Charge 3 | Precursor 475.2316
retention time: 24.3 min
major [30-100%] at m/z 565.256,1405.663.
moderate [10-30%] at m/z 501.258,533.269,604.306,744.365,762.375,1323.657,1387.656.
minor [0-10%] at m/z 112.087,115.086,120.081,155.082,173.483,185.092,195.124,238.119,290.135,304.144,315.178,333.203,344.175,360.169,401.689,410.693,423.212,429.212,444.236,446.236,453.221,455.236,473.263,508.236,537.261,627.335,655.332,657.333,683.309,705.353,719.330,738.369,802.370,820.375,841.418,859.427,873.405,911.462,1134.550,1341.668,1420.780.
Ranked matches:
- RM[Oxidation]FGGPGTASRPSS [0.99]
Mods: oxidation on M2 | Calculated mass: 1422.6674 Da | Mass error: +3.9 ppm | Share of listed intensity explained: 55% | Backbone bonds with an ion: 9 of 13 | Order taken from the database: R1-M2, F3-G4, P12-S14
Ion assignments:
| m/z | ion |
|---|---|
| 112.087 | R-17 immonium |
| 120.081 | F immonium |
| 155.082 | internal GP |
| 185.092 | internal PS |
| 290.135 | y3 |
| 304.144 | b2 |
| 315.178 | internal ASR |
| 344.175 | y7-18^2+ |
| 360.169 | b7^2+ |
| 401.689 | b8-18^2+ |
| 410.693 | b8^2+ |
| 429.212 | y4-17 |
| 444.236 | b4-64 |
| 446.236 | y4 |
| 501.258 | b5-64 |
| 508.236 | b4 |
| 533.269 | y5 |
| 537.261 | a5 |
| 565.256 | b5 |
| 604.306 | y6 |
| 655.332 | b7-64 |
| 705.353 | y7 |
| 719.330 | b7 |
| 744.365 | y8-18 |
| 762.375 | y8 |
| 802.370 | b8-18 |
| 820.375 | b8 |
| 841.418 | y9-18 |
| 859.427 | y9 |
| 873.405 | b9-18 |
| 1134.550 | b11 |

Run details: Species sampled: Homo sapiens. Conditions of this sample: run type: fraction series; strain: SK-N-MC expressing HLA-A*02:01; material: cells; health: Ewing sarcoma; treatment: untreated; extract: HLA class I peptides (bb7.2 immunoprecipitation); fraction: 3. No enzymatic digestion preceded the measurement of these peptides. Acquisition instrument: Orbitrap Fusion.